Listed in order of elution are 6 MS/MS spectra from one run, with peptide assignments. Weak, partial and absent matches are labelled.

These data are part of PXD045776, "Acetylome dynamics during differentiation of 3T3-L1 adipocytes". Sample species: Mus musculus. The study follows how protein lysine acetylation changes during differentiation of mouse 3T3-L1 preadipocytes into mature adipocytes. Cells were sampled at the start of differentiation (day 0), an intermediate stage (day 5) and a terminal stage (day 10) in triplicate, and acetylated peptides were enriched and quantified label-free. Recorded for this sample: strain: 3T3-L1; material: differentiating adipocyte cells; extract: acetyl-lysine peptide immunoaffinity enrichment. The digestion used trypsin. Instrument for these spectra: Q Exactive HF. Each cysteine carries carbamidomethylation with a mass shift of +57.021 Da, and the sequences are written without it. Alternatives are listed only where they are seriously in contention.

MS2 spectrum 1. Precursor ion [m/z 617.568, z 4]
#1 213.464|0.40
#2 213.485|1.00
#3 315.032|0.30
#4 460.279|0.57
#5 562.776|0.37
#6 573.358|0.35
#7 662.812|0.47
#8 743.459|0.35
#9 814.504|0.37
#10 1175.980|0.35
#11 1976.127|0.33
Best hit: AEHSAGKPTAGTTDAGEAAK[Acetyl]ILAEK at M+1
Probability: 60%
Neutral mass: 2466.243 Da (M+1 peak)
Labelled peaks: 460.279 -> y4; 573.358 -> y5; 662.812 -> b14++; 743.459 -> y6; 814.504 -> y7

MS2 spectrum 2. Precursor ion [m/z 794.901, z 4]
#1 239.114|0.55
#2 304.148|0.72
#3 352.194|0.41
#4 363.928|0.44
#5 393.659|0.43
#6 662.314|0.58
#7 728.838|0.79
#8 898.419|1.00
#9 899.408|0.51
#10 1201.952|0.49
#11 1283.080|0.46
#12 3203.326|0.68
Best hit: ALSDHHVYLEGTLLK[Acetyl]PNM[Oxidation]VTPGHACTQK at M+1
Probability: 60%
Neutral mass: 3175.575 Da (M+1 peak)
Labelled peaks: 304.148 -> y5++; 662.314 -> b12++; 728.838 -> y13++; 898.419 -> y8

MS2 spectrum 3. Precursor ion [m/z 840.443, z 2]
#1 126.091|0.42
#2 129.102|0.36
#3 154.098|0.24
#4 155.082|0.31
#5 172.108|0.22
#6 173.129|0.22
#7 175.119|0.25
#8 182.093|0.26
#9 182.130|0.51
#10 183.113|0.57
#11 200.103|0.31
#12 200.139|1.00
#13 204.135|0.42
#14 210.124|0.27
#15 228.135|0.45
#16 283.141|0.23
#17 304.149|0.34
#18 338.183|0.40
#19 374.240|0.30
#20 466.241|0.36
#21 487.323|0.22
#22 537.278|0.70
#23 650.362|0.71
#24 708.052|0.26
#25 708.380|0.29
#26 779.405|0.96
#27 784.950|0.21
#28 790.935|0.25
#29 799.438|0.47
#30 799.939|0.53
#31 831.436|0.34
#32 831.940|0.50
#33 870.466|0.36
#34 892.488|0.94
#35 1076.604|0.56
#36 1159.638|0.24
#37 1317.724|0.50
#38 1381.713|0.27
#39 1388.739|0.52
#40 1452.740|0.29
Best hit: QVAGTM[Oxidation]K[Propionyl]LELAQYR
Probability: 90%
Bonds covered: 10 of 13; Source protein: ATP synthase F(1) complex subunit alpha, mitochondrial (Atp5f1a, Q03265); Position in protein: 428-441; Neutral mass: 1678.871 Da; Order not fixed by the main ion series: Q1-V2, G4-M6
Labelled peaks: 172.108 -> int. AQ-CO; 175.119 -> y1; 200.103 -> int. AQ; 200.139 -> a2; 210.124 -> b2-H2O; 228.135 -> b2; 338.183 -> y2; 466.241 -> y3; 537.278 -> y4; 650.362 -> y5; 779.405 -> y6; 831.436 -> parent-H2O++; 831.940 -> parent-H2O++ 13C; 892.488 -> y7; 1076.604 -> y8; 1317.724 -> y11-CH4SO; 1381.713 -> y11; 1452.740 -> y12

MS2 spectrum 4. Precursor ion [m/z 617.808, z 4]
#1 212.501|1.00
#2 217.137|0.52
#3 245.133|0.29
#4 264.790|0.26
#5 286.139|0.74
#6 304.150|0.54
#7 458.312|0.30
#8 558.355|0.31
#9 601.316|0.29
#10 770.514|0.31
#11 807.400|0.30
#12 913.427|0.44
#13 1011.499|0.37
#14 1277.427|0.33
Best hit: IMGLDLPDGGHLTHGYMSDVK[Propionyl]R
Probability: 35%
Neutral mass: 2467.203 Da
Labelled peaks: 217.137 -> a2; 245.133 -> b2; 286.139 -> int. GLD; 458.312 -> y3; 601.316 -> b12-H2O++; 807.400 -> y14++; 1011.499 -> y8

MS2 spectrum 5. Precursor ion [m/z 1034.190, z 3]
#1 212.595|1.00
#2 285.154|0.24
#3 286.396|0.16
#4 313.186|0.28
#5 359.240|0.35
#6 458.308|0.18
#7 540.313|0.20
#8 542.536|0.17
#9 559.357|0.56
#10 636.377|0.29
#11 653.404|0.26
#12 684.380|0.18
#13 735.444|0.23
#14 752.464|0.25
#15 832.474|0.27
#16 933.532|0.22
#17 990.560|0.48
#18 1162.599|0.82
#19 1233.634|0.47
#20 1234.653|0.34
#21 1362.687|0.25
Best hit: NIGAK[Propionyl]LVQDVANNTNEEAGDGTTTATVLAR at M+1
Probability: 40%
Neutral mass: 3099.548 Da (M+1 peak)
Labelled peaks: 285.154 -> b3; 313.186 -> int. GAK[Propionyl]; 359.240 -> y3; 458.308 -> y4; 540.313 -> b5; 559.357 -> y5; 636.377 -> b6-NH3; 653.404 -> b6; 735.444 -> b7-NH3; 752.464 -> b7; 832.474 -> y8; 933.532 -> y9; 990.560 -> y10; 1162.599 -> y12; 1233.634 -> y13; 1362.687 -> y14

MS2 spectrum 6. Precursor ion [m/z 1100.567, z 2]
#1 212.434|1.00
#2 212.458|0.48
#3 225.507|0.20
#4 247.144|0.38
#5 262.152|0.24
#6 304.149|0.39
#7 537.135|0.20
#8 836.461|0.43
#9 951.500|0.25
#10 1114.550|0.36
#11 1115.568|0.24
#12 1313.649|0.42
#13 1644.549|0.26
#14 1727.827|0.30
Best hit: VFLLGEEVAQYDGAYK[Propionyl]VSR
Probability: 35%
Neutral mass: 2199.119 Da
Labelled peaks: 247.144 -> b2; 262.152 -> y2; 836.461 -> y7; 951.500 -> y8; 1114.550 -> y9; 1313.649 -> y11; 1727.827 -> y15